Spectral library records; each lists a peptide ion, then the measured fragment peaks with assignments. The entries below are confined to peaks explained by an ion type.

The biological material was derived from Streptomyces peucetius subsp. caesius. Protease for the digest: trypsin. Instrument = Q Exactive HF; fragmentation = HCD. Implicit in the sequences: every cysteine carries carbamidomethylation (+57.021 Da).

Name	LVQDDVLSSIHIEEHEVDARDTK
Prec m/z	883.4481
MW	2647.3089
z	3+
m/z	相対強度	帰属
185.165	100	a2
213.160	35	b2
228.133	10	int VQ
244.093	19	int QD
248.161	15	y2
251.150	8	int IH
330.130	13	int DDV
341.219	15	b3
359.120	30	int QDD
443.215	10	int DDVL
456.242	6	b4
458.189	19	int VQDD
553.262	7	b5-H2O
554.249	15	b5-NH3
571.272	18	b5
590.326	77	y5
705.353	15	y6
721.359	7	y12^2+
789.879	23	y13^2+
804.424	16	y7
846.416	6	y14^2+
889.941	15	y15^2+
924.451	8	y16-H2O^2+
933.458	58	y8
989.998	46	y17^2+
1039.535	14	y18^2+
1070.522	20	y9
1097.049	18	y19^2+
1145.548	7	y20-H2O^2+
1154.564	25	y20^2+
1199.567	12	y10
1209.592	9	y21-H2O^2+
1210.078	24	y21-NH3^2+
1218.590	13	y21^2+
1328.606	29	y11
1441.695	21	y12
1578.753	22	y13
Est. probability: 0.99

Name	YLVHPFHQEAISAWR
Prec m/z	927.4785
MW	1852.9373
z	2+
m/z	相対強度	帰属
136.076	4	Y immonium
159.093	2	W immonium
175.119	7	y1
209.140	10	int VH-CO
235.119	12	int HP
237.134	6	int VH
249.160	11	a2
277.155	18	b2
285.135	1	int FH
344.172	3	y2-NH3
350.218	3	int LVH
361.199	2	y2
376.226	3	b3
382.188	4	int HPF
432.236	2	y3
485.287	17	a4
510.247	2	int PFHQ
513.283	21	b4
519.268	7	y4
549.279	7	y9^2+
610.341	1	b5
622.815	2	y10^2+
632.356	2	y5
639.290	2	int PFHQE
662.829	2	y11-NH3^2+
671.339	12	y11^2+
703.388	9	y6
710.326	3	int PFHQEA
730.864	16	y12-H2O^2+
739.867	7	y12^2+
757.405	2	b6
789.409	2	y13^2+
832.434	5	y7
894.459	2	b7
960.488	14	y8
1097.549	16	y9
1222.598	2	b10
1244.616	12	y10
1323.664	3	y11-H2O
1324.653	4	y11-NH3
1335.695	2	b11
1341.671	100	y11
1478.733	7	y12
1577.800	2	y13
Est. probability: 0.99

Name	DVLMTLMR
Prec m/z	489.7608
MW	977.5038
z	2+
m/z	相対強度	帰属
72.081	28	V immonium
74.061	2	T immonium
86.097	65	L/I immonium
88.040	4	a1
104.053	5	M immonium
112.087	4	R-NH3 immonium
158.093	3	y1-NH3
175.119	24	y1
185.165	6	int VL-CO
187.108	100	a2
213.160	3	int VL
215.103	42	b2
215.138	4	int TL
217.137	12	int LM-CO
245.131	6	int LM
289.133	6	y2-NH3
306.160	3	y2
328.184	7	b3
346.180	5	int LMT
402.216	2	y3-NH3
419.243	4	y3
520.293	31	y4
633.321	6	y5-H2O
651.333	34	y5
764.417	32	y6
Est. probability: 0.99